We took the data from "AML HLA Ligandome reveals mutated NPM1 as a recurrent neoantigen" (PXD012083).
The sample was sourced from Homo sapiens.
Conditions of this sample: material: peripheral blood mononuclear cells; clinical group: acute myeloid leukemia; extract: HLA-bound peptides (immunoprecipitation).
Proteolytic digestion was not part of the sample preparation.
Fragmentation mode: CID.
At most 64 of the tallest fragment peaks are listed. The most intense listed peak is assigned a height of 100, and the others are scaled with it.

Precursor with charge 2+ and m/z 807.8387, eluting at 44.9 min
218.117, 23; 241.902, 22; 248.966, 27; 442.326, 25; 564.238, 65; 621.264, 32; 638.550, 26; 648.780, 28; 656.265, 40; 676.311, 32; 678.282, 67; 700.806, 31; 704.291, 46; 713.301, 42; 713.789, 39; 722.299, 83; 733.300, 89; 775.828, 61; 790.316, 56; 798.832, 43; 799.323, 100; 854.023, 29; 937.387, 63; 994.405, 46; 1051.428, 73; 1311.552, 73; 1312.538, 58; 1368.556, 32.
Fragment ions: {"y6": 564.238, "y7": 621.264, "y8": 678.282, "y14++": 648.780, "y15++": 722.299, "b7": 676.311, "b9": 937.387, "b10": 994.405, "b11": 1051.428, "b13": 1311.552, "b13++": 656.265, "b14": 1368.556, "b15++": 713.301, "y15-NH3++": 713.789, "b15-H2O++": 704.291, "b16-NH3++": 733.300, "p-H2O++": 798.832, "p-NH3++": 799.323}
Best hit: GNFGGSRNM[+15.9949]GGPYGGGN 0.99
Molecular formula: C65H95N23O24S; Monoisotopic mass: 1613.6641 Da; Precursor error: -0.8 ppm; Share of listed intensity explained: 73%; Backbone bonds with an ion: 9 of 16; From protein: Heterogeneous nuclear ribonucleoproteins A2/B1 (HNRNPA2B1, P22626); Species: Homo sapiens; Measured neutral mass: 1613.663 Da; Order not shown by the fragments: G1-N2, G4-R7, N8-M9, P12-Y13, G16-N17